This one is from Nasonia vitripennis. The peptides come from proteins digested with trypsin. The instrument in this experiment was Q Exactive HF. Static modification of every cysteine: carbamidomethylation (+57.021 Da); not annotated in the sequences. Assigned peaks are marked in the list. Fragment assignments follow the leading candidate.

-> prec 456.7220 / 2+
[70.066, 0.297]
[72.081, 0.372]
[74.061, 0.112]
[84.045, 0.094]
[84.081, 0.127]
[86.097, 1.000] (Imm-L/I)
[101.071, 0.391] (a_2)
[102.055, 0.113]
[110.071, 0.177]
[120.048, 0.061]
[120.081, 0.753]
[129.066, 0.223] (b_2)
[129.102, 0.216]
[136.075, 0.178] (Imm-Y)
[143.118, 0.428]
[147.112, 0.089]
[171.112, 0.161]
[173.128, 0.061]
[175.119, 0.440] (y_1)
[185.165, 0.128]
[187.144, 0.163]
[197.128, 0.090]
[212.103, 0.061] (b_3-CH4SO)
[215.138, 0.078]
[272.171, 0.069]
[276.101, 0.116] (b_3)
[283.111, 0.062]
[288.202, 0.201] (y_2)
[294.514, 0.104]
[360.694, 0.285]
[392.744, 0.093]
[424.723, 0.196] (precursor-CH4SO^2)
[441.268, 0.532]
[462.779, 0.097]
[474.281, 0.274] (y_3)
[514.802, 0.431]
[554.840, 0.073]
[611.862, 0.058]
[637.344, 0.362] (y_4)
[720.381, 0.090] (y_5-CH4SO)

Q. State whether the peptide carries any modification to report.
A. Yes. What should be reported: oxidation on M3.

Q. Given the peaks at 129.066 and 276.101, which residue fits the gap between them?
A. The step is 147.035; methionine (M) with oxidation has residue mass 147.035 and matches it.

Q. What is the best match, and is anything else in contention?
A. GAM(ox)YWLR (confidence 99%)

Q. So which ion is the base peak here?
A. Peak at m/z 86.097, assigned Imm-L/I: the immonium ion of leucine or isoleucine.

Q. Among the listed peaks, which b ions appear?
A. b2 and b3.